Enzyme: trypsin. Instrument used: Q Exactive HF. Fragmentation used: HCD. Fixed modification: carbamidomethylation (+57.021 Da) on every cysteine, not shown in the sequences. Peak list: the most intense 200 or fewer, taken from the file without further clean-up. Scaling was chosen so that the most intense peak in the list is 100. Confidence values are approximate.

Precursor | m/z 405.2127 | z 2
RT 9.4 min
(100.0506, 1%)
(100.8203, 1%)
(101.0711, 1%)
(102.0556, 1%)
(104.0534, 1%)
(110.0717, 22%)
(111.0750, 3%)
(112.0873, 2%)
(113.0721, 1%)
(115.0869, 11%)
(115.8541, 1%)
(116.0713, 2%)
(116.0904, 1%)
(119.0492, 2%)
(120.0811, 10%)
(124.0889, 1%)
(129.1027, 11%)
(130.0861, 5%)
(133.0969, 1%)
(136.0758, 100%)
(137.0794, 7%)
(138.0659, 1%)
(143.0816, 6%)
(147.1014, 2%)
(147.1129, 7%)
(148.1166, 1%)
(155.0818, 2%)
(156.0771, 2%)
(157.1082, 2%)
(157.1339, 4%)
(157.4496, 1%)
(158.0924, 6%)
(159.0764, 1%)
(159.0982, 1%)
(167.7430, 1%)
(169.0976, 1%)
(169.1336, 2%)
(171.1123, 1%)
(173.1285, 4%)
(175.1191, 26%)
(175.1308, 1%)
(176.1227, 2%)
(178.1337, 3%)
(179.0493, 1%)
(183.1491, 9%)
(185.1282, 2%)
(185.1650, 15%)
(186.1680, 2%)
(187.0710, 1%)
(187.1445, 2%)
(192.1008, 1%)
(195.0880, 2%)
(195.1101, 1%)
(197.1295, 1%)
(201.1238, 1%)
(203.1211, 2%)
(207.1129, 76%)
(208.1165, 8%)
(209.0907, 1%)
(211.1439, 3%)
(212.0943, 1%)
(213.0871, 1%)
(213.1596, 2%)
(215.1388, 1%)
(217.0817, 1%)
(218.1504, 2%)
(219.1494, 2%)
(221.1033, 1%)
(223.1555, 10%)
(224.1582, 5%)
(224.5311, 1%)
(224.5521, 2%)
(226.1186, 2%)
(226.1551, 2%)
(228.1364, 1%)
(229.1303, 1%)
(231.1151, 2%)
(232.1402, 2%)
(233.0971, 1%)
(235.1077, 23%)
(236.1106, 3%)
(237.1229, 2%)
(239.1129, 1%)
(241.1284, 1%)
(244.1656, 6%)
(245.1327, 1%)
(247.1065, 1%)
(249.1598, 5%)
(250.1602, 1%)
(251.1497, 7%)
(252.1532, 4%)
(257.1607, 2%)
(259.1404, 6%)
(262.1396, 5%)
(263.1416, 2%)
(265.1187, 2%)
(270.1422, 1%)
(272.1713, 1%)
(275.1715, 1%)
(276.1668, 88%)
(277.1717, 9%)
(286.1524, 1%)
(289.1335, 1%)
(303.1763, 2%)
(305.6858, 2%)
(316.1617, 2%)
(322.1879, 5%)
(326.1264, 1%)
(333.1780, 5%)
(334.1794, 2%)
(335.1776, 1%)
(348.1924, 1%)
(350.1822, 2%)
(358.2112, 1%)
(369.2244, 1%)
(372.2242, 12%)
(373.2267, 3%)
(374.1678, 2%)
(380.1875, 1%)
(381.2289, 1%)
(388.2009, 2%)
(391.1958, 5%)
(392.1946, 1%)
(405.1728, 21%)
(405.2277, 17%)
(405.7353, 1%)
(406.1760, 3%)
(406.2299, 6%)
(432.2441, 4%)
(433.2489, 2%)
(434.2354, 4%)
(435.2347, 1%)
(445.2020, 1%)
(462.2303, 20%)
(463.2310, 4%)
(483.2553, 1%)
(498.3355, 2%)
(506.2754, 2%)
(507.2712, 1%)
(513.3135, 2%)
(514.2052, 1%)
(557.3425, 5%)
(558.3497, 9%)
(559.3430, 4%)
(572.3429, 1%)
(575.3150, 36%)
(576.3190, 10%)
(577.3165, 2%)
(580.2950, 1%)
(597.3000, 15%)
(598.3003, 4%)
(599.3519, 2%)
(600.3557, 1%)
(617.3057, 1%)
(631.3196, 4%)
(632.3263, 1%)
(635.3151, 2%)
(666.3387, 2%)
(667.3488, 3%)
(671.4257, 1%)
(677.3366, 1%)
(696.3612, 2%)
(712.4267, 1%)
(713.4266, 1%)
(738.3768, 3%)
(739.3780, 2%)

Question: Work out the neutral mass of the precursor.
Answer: 808.411 Da, from (m/z − 1.00728) × 2.

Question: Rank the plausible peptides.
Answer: AYLADTR
Chance of being right: 0.99
Not ruled out: none

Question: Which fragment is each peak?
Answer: imm R-NH3 at 112.09, imm Y at 136.08, imm Y 13C at 137.08, y1-H2O at 157.11, int. LA-CO at 157.13, y1-NH3 at 158.09, int. AD-CO at 159.08, y1 at 175.12, y1 13C at 176.12, int. LA at 185.13, int. AD at 187.07, a2 at 207.11, a2 13C at 208.12, int. DT at 217.08, b2 at 235.11, b2 13C at 236.11, y2-NH3 at 259.14, y2 at 276.17, y2 13C at 277.17, b3 at 348.19, y3-NH3 at 374.17, y3 at 391.20, y4-NH3 at 445.20, y4 at 462.23, y4 13C at 463.23, y5 at 575.32, y5 13C at 576.32, y6 at 738.38, y6 13C at 739.38

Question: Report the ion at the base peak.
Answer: Identity of m/z 136.0758: imm Y - the immonium ion of tyrosine.

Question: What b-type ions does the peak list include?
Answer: b2 and b3.

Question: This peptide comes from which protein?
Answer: Uncharacterized protein (CHLRE_17g740261v5, A0A2K3CRP4), residues 650 to 656 (other genes whose proteins hold it: 1).

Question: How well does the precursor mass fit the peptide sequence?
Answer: Calculated m/z: 405.2112; error: +3.6 ppm.